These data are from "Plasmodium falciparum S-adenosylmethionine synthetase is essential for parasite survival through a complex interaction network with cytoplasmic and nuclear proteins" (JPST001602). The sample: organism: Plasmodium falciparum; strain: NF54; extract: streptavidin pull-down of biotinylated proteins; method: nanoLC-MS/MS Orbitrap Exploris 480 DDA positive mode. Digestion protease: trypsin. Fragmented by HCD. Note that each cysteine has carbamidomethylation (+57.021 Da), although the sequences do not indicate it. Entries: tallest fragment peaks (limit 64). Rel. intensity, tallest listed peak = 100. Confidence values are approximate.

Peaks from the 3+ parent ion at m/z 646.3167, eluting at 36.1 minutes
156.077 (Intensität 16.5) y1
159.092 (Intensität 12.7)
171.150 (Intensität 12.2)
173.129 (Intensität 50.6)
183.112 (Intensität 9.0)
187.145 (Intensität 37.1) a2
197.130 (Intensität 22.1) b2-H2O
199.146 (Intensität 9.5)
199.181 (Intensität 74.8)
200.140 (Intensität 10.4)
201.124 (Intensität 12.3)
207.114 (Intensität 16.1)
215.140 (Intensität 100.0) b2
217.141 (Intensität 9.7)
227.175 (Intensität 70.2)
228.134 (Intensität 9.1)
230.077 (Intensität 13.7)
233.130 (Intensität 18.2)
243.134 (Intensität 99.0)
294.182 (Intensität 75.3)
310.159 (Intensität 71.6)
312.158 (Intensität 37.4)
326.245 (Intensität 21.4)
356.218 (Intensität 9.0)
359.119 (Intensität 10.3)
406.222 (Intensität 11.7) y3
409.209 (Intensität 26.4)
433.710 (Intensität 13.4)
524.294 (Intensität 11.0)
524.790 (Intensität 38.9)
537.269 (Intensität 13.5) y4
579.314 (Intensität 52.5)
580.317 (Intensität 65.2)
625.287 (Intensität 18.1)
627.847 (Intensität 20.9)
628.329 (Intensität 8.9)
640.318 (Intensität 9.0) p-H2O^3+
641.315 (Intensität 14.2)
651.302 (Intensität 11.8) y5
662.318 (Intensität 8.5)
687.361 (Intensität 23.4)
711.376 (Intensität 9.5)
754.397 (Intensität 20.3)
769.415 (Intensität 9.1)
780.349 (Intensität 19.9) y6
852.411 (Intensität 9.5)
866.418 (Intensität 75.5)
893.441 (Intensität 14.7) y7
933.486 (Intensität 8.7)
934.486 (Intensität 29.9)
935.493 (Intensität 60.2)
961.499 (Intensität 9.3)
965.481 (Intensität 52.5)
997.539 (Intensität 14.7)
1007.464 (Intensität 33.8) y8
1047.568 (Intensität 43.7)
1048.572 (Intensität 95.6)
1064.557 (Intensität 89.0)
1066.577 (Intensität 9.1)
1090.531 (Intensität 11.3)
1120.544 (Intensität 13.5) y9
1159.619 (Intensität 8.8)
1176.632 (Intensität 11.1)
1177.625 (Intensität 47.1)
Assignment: LTLEDNMINLENMHLH, 99%
Elemental formula: C82H133N23O27S2; Monoisotopic mass: 1935.9183 Da; Precursor mass error: +5.2 ppm; Intensity explained: 16%; Backbone bonds with an ion: 9 of 15; Stretches of unproven order: L1-T2, L3-M7, H14-L15